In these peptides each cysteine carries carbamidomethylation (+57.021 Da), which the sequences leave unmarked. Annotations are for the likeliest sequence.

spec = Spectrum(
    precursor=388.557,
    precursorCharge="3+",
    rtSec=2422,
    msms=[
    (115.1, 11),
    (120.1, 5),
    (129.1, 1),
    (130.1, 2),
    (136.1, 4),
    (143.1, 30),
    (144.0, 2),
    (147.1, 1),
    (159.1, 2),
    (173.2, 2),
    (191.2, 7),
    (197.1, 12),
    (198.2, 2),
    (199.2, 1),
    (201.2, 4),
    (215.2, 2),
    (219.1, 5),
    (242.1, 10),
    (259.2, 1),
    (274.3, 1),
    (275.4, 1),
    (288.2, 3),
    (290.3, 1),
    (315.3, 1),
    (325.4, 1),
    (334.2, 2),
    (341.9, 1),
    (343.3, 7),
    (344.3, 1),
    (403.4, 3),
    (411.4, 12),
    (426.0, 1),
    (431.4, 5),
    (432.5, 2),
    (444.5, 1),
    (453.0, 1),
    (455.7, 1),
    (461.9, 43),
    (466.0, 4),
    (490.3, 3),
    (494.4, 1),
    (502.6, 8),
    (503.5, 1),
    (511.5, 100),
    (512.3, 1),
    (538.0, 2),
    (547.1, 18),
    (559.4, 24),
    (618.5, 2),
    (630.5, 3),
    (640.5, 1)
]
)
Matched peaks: y4 at 431.4; y7^2 at 411.4; y8^2 at 461.9; y9^2 at 511.5; b2 at 143.1; b3 at 242.1; b4 at 343.3; a2 at 115.1; y9-H2O^2 or y9-NH3^2 at 502.6; b6 or y10^2 at 547.1; F immonium at 120.1
Sequence: AAVTGFWGKVK, probability 0.99
Modified residues: none
Elemental formula: C56H86N14O13
Backbone bonds with an ion: 4 of 10
Measured neutral mass: 1162.649 Da
Residues the ladder does not order: G5-W7, G8-K11

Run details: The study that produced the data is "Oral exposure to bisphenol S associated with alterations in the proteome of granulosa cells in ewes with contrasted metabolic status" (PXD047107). The sample was taken from Ovis aries. The study examines how chronic oral bisphenol S exposure (0 or 50 µg/kg/day) affects the granulosa cell proteome of ewes on restricted or well-fed diets, in a 2x2 design with 4 pooled biological replicates per group. Peptides were generated by digestion with trypsin. Tandem mass spectra were obtained on LTQ Orbitrap Velos. Fragments were measured at unit resolution, so match them within 0.5 m/z.